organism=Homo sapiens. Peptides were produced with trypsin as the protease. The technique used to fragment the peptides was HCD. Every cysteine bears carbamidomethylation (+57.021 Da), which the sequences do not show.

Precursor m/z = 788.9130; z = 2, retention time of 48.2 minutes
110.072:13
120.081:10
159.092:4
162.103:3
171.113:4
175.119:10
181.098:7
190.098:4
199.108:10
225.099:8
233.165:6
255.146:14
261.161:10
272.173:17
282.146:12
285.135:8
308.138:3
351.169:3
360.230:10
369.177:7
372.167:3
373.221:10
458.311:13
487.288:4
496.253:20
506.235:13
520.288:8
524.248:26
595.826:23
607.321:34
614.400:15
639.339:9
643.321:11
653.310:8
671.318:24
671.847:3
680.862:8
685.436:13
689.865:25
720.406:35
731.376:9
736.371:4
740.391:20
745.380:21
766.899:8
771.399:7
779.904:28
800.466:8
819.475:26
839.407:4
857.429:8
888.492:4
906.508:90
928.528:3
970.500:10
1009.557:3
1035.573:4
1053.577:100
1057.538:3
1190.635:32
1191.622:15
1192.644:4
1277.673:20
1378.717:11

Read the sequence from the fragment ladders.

With a charge of 2+, the precursor at m/z 788.9130 amounts to 1575.811 Da as a neutral molecule.

y series, read from the C-terminus, starting from water plus a proton (19.018):
y1 175.119: +156.101 = R
y2 272.173: +97.054 = P
y3 373.221: +101.048 = T
y4 520.288: +147.067 = F
y5 607.321: +87.033 = S
y6 720.406: +113.085 = L/I
y7 819.475: +99.069 = V
y8 906.508: +87.033 = S
y9 1053.577: +147.069 = F
y10 1190.635: +137.058 = H
y11 1277.673: +87.038 = S
y12 1378.717: +101.044 = T
Step from the final y ion to the whole peptide (MH+): 198.10 = a gap consistent with P + T

Starting from a proton (1.007), the b series reads from the N-terminus:
b2 199.108: +198.101 = a gap consistent with P + T
b ion 524.248: +325.140 = residues left unassigned
b ion 671.318: +147.070 = F
b ion 970.500: +299.182 = a gap consistent with L/I + W
b ion 1057.538: +87.038 = S

The steps fix <gap 198.101>TSHFSVLSFTPR, where a mass stands for residues that they leave open. L = Leu or Ile.

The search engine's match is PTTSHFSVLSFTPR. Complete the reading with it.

198.101: PT, 198.100 by calculation
Its calculated mass is 1575.805 Da, and the precursor gives 1575.811.

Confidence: near certain, 99%
Fragment matches:
| m/z | ion |
|---|---|
| 175.119 | y1 |
| 272.173 | y2 |
| 373.221 | y3 |
| 520.288 | y4 |
| 607.321 | y5 |
| 720.406 | y6 |
| 819.475 | y7 |
| 906.508 | y8 |
| 1053.577 | y9 |
| 1190.635 | y10 |
| 595.826 | y10²⁺ |
| 1277.673 | y11 |
| 639.339 | y11²⁺ |
| 1378.717 | y12 |
| 689.865 | y12²⁺ |
| 740.391 | y13²⁺ |
| 199.108 | b2 |
| 524.248 | b5 |
| 671.318 | b6 |
| 970.500 | b9 |
| 1057.538 | b10 |
| 255.146 | y2-NH3 |
| 888.492 | y8-H2O |
| 1035.573 | y9-H2O |
| 680.862 | y12-H2O²⁺ |
| 731.376 | y13-H2O²⁺ |
| 181.098 | b2-H2O |
| 282.146 | b3-H2O |
| 369.177 | b4-H2O |
| 506.235 | b5-H2O |
| 653.310 | b6-H2O |
| 839.407 | b8-H2O |
| 171.113 | a2 |
| 496.253 | a5 |
| 643.321 | a6 |
| 779.904 | precursor-H2O²⁺ |
| 225.099 | int. SH |
| 285.135 | int. HF |
| 372.167 | int. SHF |
| 110.072 | Imm-H |
| 120.081 | Imm-F |